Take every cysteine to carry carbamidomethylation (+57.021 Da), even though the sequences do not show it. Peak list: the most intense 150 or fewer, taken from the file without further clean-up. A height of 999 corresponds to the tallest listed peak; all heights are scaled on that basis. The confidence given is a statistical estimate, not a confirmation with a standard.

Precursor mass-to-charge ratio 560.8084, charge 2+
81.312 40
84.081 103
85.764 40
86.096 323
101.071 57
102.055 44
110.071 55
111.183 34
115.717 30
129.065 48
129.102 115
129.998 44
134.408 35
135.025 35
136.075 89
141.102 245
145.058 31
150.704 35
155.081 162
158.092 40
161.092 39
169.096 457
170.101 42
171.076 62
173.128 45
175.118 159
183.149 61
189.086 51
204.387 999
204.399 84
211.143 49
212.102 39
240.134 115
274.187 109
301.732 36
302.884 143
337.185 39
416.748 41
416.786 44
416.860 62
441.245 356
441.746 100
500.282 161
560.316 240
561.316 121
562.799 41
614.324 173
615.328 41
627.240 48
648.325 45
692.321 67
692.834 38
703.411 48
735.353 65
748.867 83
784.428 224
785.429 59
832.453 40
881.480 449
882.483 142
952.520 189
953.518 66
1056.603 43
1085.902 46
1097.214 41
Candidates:
* APAPGINPEVR - 99%
Modifications: none | Mass error: -1.3 ppm | Backbone bonds with an ion: 7 of 10 | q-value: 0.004 | Protein: Methylcrotonoyl-CoA carboxylase subunit alpha, mitochondrial (Mccc1, Q99MR8) | Residues: 285-295 | Organism: Mus musculus | Neutral mass: 1119.602 Da | Specificity: one end was not made by the enzyme | Order not shown by the fragments: A1-P2, G5-I6, P8-E9
Assigned peaks: y1 +R (175.118); y2 +V (274.187); y4 +PE (500.282); y5 +N (614.324); y7 +GI (784.428); y8 +P (881.480); y8^2 (441.245); y9 +A (952.520); b2 +AP (169.096); b3 +A (240.134); b4 +P (337.185); y1-NH3 (158.092); a2 (141.102); internal PG (155.081); internal NP (212.102); imm L/I (86.096); imm E (102.055); b2 isotope (170.101); y8^2 isotope (441.746); y5 isotope (615.328); y7 isotope (785.429); y8 isotope (882.483); y9 isotope (953.518)

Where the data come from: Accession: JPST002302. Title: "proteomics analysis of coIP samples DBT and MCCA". Taxon: Mus musculus. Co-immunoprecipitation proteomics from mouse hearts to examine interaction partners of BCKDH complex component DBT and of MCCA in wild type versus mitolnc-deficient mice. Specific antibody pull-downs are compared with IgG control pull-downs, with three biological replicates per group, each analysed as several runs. Recorded for this sample: genotype: wild type; treatment: anti-MCCA antibody pull-down. The proteins underwent trypsin digestion. Mass spectrometer: Q Exactive. Fragmentation method: HCD.